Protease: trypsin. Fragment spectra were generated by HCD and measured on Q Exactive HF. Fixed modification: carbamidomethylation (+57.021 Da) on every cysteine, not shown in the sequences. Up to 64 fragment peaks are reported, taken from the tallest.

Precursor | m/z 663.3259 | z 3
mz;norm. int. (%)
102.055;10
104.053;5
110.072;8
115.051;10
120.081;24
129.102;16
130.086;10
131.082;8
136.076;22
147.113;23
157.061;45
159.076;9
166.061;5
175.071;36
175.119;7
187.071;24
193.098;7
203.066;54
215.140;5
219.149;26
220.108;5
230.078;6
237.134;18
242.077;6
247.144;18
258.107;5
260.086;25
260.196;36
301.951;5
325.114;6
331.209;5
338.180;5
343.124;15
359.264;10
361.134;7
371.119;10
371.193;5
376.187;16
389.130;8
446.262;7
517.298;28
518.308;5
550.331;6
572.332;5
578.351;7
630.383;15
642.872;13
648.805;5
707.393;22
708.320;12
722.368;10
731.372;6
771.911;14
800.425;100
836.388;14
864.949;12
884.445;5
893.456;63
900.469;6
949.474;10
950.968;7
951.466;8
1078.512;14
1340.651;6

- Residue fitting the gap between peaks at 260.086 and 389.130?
  Gap of 129.044 observed, consistent with residue mass 129.043 for glutamate (E).

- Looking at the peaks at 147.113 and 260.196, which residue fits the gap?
  Observed 113.083, residue mass 113.084, matched to leucine or isoleucine (L/I).

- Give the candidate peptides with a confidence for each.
  SDGEGEEERPVEALMVLK (99%)

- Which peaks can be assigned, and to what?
  - 800.425: y14^2
- 893.456: y16^2
- 203.066: b2
- 175.071: a2
- 260.196: y2
- 260.086: b3
- 187.071: GE internal
- 147.113: y1
- 707.393: y12^2
- 129.102: y1-H2O
- 771.911: y13^2
- 642.872: y11^2
- 864.949: y15^2
- 102.055: imm(E)
- 359.264: y3
- 130.086: y1-NH3
- 371.119: b4-H2O
- 159.076: GE-CO internal
- 951.466: y17^2 M+1
- 389.130: b4
- 578.351: y10^2
- 361.134: a4
- 950.968: y17^2
- 242.077: b3-H2O
- 104.053: imm(M)
- 884.445: y16-H2O^2
Probable second peptide in the scan: VHTVLISTQHDETVTNDEIAADLK, charge 4, m/z 663.09; its peaks: b2 237.134, b3 338.180, y4 446.262, y5 517.298, b5 550.331, y6 630.383